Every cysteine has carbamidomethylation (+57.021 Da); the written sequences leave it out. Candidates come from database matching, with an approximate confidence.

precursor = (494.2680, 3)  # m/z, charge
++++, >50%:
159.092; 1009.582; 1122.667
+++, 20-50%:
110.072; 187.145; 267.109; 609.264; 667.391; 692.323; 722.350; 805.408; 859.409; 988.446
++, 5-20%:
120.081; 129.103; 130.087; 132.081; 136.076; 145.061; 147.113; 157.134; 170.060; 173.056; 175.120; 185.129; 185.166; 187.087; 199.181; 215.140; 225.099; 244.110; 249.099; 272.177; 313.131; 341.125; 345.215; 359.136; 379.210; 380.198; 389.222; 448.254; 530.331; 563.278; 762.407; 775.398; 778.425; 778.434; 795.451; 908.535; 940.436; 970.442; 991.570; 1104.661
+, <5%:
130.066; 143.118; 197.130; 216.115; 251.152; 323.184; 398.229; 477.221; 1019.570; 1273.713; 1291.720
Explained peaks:
immonium H: 110.07
y1-H2O: 129.10
y1-NH3: 130.09
a2: 145.06
y1: 147.11
immonium W: 159.09
b2: 173.06
LT-CO internal: 187.15
LT-H2O internal: 197.13
LT internal: 215.14
GW-CO internal: 216.12
GW internal: 244.11
HGK internal: 323.18
b3-H2O: 341.13
y3: 345.22
b3: 359.14
IQH internal: 379.21
y7-H2O++: 389.22
y7++: 398.23
y5: 530.33
y6: 667.39
y7-NH3: 778.43
y7: 795.45
y8: 908.54
y9-H2O: 991.57
y9: 1009.58
y10-H2O: 1104.66
y10: 1122.67
y11-NH3: 1291.72
Candidates, best first: {"DGWLTIQHGKPTK": "high, 99%"}
Monoisotopic mass: 1479.7834 Da; Precursor mass error: -0.8 ppm; Share of listed intensity explained: 55%; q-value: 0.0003; Protein: Fatty acid metabolism regulator protein (fadR, A0AB37VHJ4); Measured neutral mass: 1479.782 Da; Order not shown by the fragments: D1-G2, G9-K10, P11-T12

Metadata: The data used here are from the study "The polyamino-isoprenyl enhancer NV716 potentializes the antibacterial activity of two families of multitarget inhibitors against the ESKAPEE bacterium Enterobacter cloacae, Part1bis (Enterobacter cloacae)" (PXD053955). This sample is of Enterobacter cloacae origin. The sample: strain: ATCC 23355; material: cell lysate; extract: streptavidin enrichment of click-labelled proteins. For digestion, trypsin was used. The mass spectrometer used for acquisition was Q Exactive Plus. Note that fragments of known charge are reported as if singly charged.